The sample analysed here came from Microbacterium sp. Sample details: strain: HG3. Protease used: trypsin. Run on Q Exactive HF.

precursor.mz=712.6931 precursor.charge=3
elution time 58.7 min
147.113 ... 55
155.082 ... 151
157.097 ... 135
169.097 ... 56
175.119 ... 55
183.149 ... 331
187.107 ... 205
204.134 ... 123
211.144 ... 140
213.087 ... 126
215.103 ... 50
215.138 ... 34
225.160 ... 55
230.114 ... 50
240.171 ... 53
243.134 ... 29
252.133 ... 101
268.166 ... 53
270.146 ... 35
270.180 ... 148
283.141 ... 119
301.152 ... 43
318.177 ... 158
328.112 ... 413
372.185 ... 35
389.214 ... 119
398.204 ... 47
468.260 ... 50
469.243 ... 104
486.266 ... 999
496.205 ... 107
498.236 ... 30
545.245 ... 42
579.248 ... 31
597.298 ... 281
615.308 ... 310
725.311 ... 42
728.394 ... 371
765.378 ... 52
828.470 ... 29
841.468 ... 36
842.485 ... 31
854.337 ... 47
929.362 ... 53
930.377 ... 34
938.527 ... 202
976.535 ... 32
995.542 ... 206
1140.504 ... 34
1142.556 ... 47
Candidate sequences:
* VGLPDDPATQM[Oxidation]GPIIEPANGK | confident, 99%
Mods: oxidation on M11
Intensity explained: 83%
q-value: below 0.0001
Measured neutral mass: 2135.057 Da
Order not shown by the fragments: V1-G2, P4-A8, T9-M11, P13-I14
Annotation: y1 = 147.113 | internal GP = 155.082 | b2 = 157.097 | internal PA = 169.097 | internal LP-28 = 183.149 | y2-17 = 187.107 | y2 = 204.134 | internal LP = 211.144 | internal PD = 213.087 | internal IE-28 = 215.138 | internal TQ = 230.114 | internal IE = 243.134 | internal PAT-18 = 252.133 | internal GLP = 268.166 | internal PAT = 270.146 | b3 = 270.180 | internal PAN = 283.141 | y3-17 = 301.152 | y3 = 318.177 | internal PDD = 328.112 | y4-17 = 372.185 | y4 = 389.214 | internal PATQ = 398.204 | y5-17 = 469.243 | y5 = 486.266 | internal PDDPA = 496.205 | y6 = 615.308 | y7 = 728.394 | b8 = 765.378 | y9 = 938.527 | y10 = 995.542